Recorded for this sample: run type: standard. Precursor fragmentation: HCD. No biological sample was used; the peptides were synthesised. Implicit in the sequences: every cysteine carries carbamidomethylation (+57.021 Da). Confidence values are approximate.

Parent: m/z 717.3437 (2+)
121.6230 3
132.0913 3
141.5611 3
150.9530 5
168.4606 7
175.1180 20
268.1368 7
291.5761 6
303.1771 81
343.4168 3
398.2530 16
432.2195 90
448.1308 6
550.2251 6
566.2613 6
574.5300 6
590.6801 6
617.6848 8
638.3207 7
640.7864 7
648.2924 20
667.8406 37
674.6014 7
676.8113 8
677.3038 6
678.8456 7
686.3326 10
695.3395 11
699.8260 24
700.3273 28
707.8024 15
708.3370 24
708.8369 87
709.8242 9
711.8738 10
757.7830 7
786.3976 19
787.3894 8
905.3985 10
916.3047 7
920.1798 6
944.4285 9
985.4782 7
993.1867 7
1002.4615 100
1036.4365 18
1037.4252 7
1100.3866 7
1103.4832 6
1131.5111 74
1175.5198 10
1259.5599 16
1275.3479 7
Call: LQRMQETDEQR
Estimated probability: 99%
Runners-up: none
Molecular formula: C56H96N20O22S; Theoretical neutral mass: 1432.6729 Da; Mass error: -0.0 ppm; Intensity explained: 64%; Order not fixed by the main ion series: L1-R3, Q5-E6, T7-D8
Ions assigned: y1 at 175.1180, y2 at 303.1771, y3 at 432.2195, y5 at 648.2924, y7 at 905.3985, y8 at 1036.4365, b3 at 398.2530, b6 at 786.3976, b8 at 1002.4615, b9 at 1131.5111, b9++ at 566.2613, b10 at 1259.5599, y9-NH3 at 1175.5198, precursor-H2O++ at 708.3370, precursor-NH3++ at 708.8369